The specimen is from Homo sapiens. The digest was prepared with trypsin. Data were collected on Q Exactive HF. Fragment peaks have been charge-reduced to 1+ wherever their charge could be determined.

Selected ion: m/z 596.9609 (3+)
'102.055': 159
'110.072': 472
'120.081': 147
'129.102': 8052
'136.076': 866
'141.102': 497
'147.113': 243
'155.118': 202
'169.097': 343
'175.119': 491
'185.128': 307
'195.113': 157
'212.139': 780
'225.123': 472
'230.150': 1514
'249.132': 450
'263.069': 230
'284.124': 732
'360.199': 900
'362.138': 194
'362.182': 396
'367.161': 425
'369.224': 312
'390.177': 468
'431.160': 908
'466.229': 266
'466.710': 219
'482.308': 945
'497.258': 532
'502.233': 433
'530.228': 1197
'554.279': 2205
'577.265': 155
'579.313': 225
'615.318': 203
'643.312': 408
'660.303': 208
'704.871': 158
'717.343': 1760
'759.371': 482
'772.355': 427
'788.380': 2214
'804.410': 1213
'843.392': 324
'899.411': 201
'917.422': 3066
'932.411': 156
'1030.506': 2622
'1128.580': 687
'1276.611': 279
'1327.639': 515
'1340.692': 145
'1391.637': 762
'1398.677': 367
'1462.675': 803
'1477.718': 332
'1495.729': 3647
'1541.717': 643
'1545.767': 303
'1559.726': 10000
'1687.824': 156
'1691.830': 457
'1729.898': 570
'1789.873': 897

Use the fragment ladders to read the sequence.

With a charge of 3+, the precursor at m/z 596.9609 amounts to 1787.861 Da as a neutral molecule.

Here is the y series, read from the C-terminus and starting from water plus a proton (19.018):
y1 175.119: +156.101 = R
y3 360.199: +185.080 = a gap, perhaps A + N, or G + Q
y4 497.258: +137.059 = H
y5 554.279: +57.021 = G
y6 717.343: +163.064 = Y
y7 788.380: +71.037 = A
y8 917.422: +129.042 = E
y9 1030.506: +113.084 = L/I
y11 1276.611: +246.105 = a gap, perhaps M(+15.99) + V
y12 1391.637: +115.026 = D
y13 1462.675: +71.038 = A
y14 1559.726: +97.051 = P
y15 1687.824: +128.098 = K
Gap between the last y ion and the whole peptide (MH+): 101.04 = T

b series, N-terminal end first, starting from the mass of a proton (1.007):
b2 230.150: +229.143 = a gap, perhaps K + T
b 660.303: +430.153 = residues not identified by this step
b 759.371: +99.068 = V

b 660.303 plus y 1276.611 differs from the neutral mass plus two protons by 147.04 = M(+15.99)

What the steps support is TKPADM[Oxidation]VLEAYGH<gap 185.080>R; they leave the rest open. Any L could be I.

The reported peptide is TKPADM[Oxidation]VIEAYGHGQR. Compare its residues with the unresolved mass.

- GQ: calculated 185.080, observed 185.080
Its calculated mass is 1787.862 Da, and the precursor gives 1787.861.

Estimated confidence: 99%
Ion assignments: 102.055 -> E immonium, 110.072 -> H immonium, 136.076 -> Y immonium, 141.102 -> int PA-CO, 169.097 -> int PA, 175.119 -> y1, 212.139 -> b2-H2O, 230.150 -> b2, 249.132 -> y4++, 263.069 -> int DM[Oxidation], 284.124 -> int PAD, 360.199 -> y3, 362.138 -> int DM[Oxidation]V, 431.160 -> int PADM[Oxidation], 497.258 -> y4, 530.228 -> int PADM[Oxidation]V, 554.279 -> y5, 643.312 -> int PADM[Oxidation]VI, 660.303 -> b6, 717.343 -> y6, 759.371 -> b7, 788.380 -> y7, 899.411 -> y8-H2O, 917.422 -> y8, 1030.506 -> y9, 1276.611 -> y11, 1327.639 -> y12-CH4SO, 1391.637 -> y12, 1398.677 -> y13-CH4SO, 1462.675 -> y13, 1495.729 -> y14-CH4SO, 1541.717 -> y14-H2O, 1559.726 -> y14, 1687.824 -> y15